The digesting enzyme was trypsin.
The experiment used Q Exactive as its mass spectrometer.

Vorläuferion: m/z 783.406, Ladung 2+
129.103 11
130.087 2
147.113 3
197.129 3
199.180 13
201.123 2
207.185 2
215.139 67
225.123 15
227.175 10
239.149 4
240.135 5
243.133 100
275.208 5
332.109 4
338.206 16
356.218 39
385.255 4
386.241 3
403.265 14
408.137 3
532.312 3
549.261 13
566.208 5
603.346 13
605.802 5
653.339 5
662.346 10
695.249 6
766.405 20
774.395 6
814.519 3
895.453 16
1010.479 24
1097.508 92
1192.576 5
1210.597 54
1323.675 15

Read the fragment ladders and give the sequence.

The precursor at m/z 783.406, charge 2+, has a neutral mass of 1564.797 Da.

y ladder (C-terminus first), start = water + proton (19.018):
y1 147.113: +128.095 = K
y2 275.208: +128.095 = K
y3 403.265: +128.057 = Q
y4 532.312: +129.047 = E
y5 603.346: +71.034 = A
y6 766.405: +163.059 = Y
y7 895.453: +129.048 = E
y8 1010.479: +115.026 = D
y9 1097.508: +87.029 = S
y10 1210.597: +113.089 = L/I
y11 1323.675: +113.078 = L/I
What is left from the last y ion to MH+: 242.13 = perhaps E + L/I, or K + N (order unknown)

In the b series, reading runs from the N-terminus and begins at a proton (1.007):
b2 243.133: +242.126 = perhaps E + L/I, or K + N (order unknown)
b3 356.218: +113.085 = L/I

These steps get as far as {242.126}LLSDEYAEQKK, leaving the gaps open. Read L as L or I.

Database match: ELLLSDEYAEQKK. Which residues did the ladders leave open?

242.126: EL, 242.127 by calculation
Calculated mass 1564.798 Da; observed 1564.797 Da.

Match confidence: 99%
Peaks accounted for: 129.103: y1-H2O, 130.087: y1-NH3, 147.113: y1, 199.180: internal-LL-CO, 201.123: internal-LS, 215.139: a2, 225.123: b2-H2O, 227.175: internal-LL, 243.133: b2, 275.208: y2, 332.109: internal-SDE, 338.206: b3-H2O, 356.218: b3, 385.255: y3-H2O, 386.241: y3-NH3, 403.265: y3, 408.137: internal-DEY, 532.312: y4, 549.261: y9 2+, 603.346: y5, 605.802: y10 2+, 662.346: y11 2+, 766.405: y6, 774.395: p-H2O 2+, 895.453: y7, 1010.479: y8, 1097.508: y9, 1192.576: y10-H2O, 1210.597: y10, 1323.675: y11